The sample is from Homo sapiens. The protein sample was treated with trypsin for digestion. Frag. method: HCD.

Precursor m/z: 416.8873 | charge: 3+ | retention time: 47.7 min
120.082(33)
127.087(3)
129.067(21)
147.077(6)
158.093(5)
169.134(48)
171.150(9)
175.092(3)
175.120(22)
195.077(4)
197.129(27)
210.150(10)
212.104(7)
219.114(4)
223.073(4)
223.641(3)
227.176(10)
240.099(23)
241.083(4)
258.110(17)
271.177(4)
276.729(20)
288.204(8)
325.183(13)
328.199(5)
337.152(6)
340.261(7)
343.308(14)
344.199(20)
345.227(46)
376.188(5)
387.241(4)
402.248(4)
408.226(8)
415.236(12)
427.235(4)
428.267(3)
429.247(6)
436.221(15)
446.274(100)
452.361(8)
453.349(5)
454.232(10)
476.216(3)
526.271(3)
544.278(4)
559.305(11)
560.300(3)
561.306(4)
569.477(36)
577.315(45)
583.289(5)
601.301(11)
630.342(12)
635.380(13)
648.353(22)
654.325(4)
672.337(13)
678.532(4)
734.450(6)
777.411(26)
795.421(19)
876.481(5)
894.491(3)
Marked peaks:
y1 +R	175.120
y2 +L	288.204
y3 +G	345.227
y4 +T	446.274
y4++	223.641
y5 +M	577.315
y6 +A	648.353
y7 +F	795.421
y8 +V	894.491
y10++ +QP	560.300
b2 +EQ	258.110
b4 +PV	454.232
b5 +F	601.301
b6 +A	672.337
y1-NH3	158.093
y2-NH3	271.177
y3-NH3	328.199
y4-H2O	428.267
y4-NH3	429.247
y5-H2O	559.305
y6-H2O	630.342
y7-H2O	777.411
y8-H2O	876.481
b2-H2O	240.099
b2-NH3	241.083
b3-H2O	337.152
b4-H2O	436.221
b5-H2O	583.289
b6-H2O	654.325
int. PV-CO	169.134
int. PV	197.129
int. FA	219.114
int. PVF	344.199
int. PVFA	415.236
imm. F	120.082
Putative IDs: {"EQPVFAMTGLR": 0.99}
Calculated mass: 1247.6332 Da; Error: +5.5 ppm; Measured neutral mass: 1247.640 Da